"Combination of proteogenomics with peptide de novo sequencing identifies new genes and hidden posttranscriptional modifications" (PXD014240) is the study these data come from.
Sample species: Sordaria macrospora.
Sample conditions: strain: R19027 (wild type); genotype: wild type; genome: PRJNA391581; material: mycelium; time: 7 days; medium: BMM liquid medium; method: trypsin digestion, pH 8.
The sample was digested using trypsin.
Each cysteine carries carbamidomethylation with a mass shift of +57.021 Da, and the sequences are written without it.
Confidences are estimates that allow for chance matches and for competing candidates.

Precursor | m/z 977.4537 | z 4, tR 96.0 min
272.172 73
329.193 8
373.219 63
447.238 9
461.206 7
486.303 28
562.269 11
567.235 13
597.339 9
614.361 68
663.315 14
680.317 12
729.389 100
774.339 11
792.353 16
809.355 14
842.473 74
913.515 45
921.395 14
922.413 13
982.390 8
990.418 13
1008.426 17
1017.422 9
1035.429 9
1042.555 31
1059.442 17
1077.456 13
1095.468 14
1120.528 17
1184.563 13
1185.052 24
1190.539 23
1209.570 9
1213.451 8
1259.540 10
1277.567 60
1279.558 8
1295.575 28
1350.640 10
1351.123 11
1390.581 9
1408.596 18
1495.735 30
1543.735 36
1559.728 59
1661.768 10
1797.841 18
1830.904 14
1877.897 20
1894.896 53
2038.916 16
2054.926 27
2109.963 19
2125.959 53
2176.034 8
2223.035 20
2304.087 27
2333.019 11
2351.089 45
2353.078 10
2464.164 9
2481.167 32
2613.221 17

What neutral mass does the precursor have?
3905.786 Da, which is the difference m/z − 1.00728 multiplied by 4.

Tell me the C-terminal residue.
R (arginine).

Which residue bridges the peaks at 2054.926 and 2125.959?
It works out to 71.033, which fits alanine (A) (residue mass 71.037).

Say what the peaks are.
272.17 (y2); 373.22 (y3); 486.30 (y4); 614.36 (y5); 729.39 (y6); 842.47 (y7); 913.52 (y8); 1042.56 (y9); 1559.73 (y14); 1797.84 (y16); 1894.90 (y17); 2054.93 (y18); 2125.96 (y19); 1184.56 (y21^2+); 2481.17 (y22); 447.24 (b3); 562.27 (b4); 663.32 (b5); 792.35 (b6); 921.40 (b7); 1008.43 (b8); 1095.47 (b9); 1295.58 (b11); 2109.96 (b18); 597.34 (y5-NH3); 1495.74 (y14-CH4SO); 1830.90 (y17-CH4SO); 2304.09 (y21-CH4SO); 2351.09 (y21-NH3); 2464.16 (y22-NH3); 774.34 (b6-H2O); 990.42 (b8-H2O); 1077.46 (b9-H2O); 1190.54 (b10-H2O); 1277.57 (b11-H2O); 1408.60 (b12-H2O); 461.21 (SMIE internal)

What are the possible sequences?
FIWDTEESSLSMIELACPHTPESGM[+15.9949]EALDQITPR
Reliability: 99%

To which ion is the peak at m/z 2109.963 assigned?
Peak m/z 2109.963 -> b18: the first 18 residues (FIWDTEESSLSMIELACP), charge 1+.